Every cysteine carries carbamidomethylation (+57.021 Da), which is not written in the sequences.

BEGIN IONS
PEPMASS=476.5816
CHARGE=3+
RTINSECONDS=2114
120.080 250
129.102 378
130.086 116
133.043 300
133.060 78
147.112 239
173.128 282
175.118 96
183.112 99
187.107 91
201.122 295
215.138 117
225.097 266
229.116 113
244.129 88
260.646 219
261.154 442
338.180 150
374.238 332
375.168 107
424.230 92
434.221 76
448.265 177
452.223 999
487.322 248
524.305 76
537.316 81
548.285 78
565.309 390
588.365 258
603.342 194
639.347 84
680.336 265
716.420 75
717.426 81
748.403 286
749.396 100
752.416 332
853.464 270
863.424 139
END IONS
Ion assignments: 129.102 y1-18, 130.086 y1-17, 133.043 immonium C(cam), 147.112 y1, 173.128 internal SI-28, 183.112 internal SI-18, 201.122 internal SI, 215.138 internal TL, 225.097 b2, 229.116 internal LD, 244.129 y2-17, 261.154 y2, 338.180 b3, 374.238 y3, 375.168 internal CTL, 424.230 a4, 452.223 b4, 487.322 y4, 548.285 b5-17, 565.309 b5, 588.365 y5, 680.336 b6, 748.403 y6, 863.424 y7
Proposed sequence: HSINLDCTLLNK (near certain, 99%)
Modified residues: only the fixed ones
Elemental formula: C60H102N18O20S
Calculated monoisotopic mass: 1426.7238 Da
Precursor error: -0.6 ppm
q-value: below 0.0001
Source protein: DUF155 domain-containing protein (CELE_ZK1010.2, G5EEZ0)
Organism: Caenorhabditis elegans
Precursor neutral mass: 1426.723 Da

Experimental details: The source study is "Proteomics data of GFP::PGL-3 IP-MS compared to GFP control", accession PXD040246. The origin of the sample is Caenorhabditis elegans. Sample conditions: material: embryos; treatment: heat stress (26 °C); extract: GFP-Trap immunoprecipitation. Protein cleavage by trypsin. Acquisition details: instrument Orbitrap Exploris 480, fragmentation HCD.